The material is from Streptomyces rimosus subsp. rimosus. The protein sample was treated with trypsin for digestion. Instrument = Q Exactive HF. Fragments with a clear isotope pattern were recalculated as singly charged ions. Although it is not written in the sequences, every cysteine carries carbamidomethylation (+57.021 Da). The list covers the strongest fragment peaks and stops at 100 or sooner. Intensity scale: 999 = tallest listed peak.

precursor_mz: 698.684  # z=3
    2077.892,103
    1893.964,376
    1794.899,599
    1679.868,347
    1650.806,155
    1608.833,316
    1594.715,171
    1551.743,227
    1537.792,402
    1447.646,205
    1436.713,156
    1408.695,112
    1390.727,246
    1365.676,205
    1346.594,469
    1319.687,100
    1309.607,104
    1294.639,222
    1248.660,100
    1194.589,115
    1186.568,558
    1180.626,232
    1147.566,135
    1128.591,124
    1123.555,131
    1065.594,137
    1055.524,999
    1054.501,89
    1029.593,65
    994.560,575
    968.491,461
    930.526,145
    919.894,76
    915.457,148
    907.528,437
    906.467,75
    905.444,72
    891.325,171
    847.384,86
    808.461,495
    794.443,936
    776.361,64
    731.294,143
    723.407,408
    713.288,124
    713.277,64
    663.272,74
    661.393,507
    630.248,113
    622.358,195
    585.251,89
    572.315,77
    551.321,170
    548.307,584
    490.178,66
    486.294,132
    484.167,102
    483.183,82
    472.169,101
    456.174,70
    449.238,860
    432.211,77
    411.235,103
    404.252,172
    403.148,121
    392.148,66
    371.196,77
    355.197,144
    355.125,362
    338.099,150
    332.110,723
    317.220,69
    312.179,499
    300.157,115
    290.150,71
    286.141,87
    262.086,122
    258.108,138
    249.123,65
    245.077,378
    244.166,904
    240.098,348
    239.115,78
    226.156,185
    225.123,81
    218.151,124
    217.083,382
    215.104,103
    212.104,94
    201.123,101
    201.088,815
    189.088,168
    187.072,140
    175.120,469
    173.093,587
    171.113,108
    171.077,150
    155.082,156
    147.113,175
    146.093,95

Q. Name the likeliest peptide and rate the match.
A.
- AEVDAAFAAWRPHADLEPK (99%)

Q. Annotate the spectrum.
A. {"147.113": "y1", "173.093": "a2", "201.088": "b2", "226.156": "y2-H2O", "244.166": "y2", "258.108": "internal DAA", "286.141": "internal VDA", "290.150": "internal AAF", "300.157": "b3", "355.197": "y3-H2O", "486.294": "y4", "906.467": "y8", "1248.660": "y10", "1319.687": "y11", "1390.727": "y12", "1537.792": "y13", "1608.833": "y14", "1679.868": "y15", "1794.899": "y16", "1893.964": "y17"}

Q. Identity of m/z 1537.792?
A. m/z 1537.792 = y13; the last 13 residues (FAAWRPHADLEPK), charge 1+.

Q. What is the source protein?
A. DUF5107 domain-containing protein (SRIMR7_07075, A0ABY3YV89), residues 385 to 403.

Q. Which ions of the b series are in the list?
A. b2 and b3.